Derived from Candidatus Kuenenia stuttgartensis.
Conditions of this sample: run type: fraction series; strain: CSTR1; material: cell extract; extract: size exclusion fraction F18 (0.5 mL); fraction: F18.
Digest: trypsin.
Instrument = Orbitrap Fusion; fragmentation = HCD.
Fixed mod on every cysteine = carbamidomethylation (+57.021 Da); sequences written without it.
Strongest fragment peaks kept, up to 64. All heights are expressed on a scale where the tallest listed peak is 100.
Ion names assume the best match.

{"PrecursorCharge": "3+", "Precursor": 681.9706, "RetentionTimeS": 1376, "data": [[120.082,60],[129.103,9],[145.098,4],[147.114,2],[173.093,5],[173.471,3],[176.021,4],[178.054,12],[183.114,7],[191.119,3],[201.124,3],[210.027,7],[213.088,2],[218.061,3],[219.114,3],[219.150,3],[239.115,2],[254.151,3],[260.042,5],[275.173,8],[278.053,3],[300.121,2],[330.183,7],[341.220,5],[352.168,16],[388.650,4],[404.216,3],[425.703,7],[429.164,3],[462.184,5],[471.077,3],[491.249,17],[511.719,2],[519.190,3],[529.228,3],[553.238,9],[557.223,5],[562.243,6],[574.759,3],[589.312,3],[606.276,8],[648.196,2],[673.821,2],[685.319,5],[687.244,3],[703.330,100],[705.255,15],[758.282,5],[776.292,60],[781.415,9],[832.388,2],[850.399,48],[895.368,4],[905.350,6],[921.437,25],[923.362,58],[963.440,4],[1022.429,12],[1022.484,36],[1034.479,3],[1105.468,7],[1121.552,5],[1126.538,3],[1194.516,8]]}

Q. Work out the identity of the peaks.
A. 703.330 = y7 | 776.292 = b7 | 120.082 = imm F | 923.362 = b8 | 850.399 = y8 | 1022.484 = y10 | 921.437 = y9 | 491.249 = y5 | 352.168 = y7^2 | 705.255 = b6 | 1022.429 = b9 | 553.238 = b10-H2O^2 | 129.103 = y1-H2O | 606.276 = y6 | 275.173 = y3 | 1194.516 = b11 | 1105.468 = b10-H2O | 425.703 = y8^2 | 562.243 = b10^2 | 905.350 = b8-H2O | 173.093 = internal-TA | 462.184 = b8^2 | 1121.552 = y11 | 758.282 = b7-H2O | 685.319 = y7-H2O | 557.223 = internal-PDSEGA | 388.650 = b7^2 | 895.368 = a8 | 145.098 = internal-TA-CO | 191.119 = internal-AF-CO | 201.124 = y2-NH3 | 429.164 = internal-PDSE | 519.190 = b4 | 219.114 = internal-AF | 404.216 = y4 | 687.244 = b6-H2O | 300.121 = internal-PDS | 213.088 = internal-PD | 511.719 = b9^2 | 832.388 = y8-H2O | 147.114 = y1

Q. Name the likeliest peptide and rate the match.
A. KCDDGEAFVTAFPDSEGAK
Match confidence: very strong

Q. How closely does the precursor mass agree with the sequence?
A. From the calculated m/z, 681.9703, an error of +0.4 ppm follows.

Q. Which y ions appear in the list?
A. y1, y3, y4, y5, y6, y7, y8, y9, y10 and y11.

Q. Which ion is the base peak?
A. The peak at m/z 703.330 belongs to y7, i.e. the last 7 residues (PDSEGAK), charge 1+.

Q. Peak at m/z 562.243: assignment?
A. It is b10^2 at m/z 562.243: the first 10 residues (KCDDGEAFVT), charge 2+.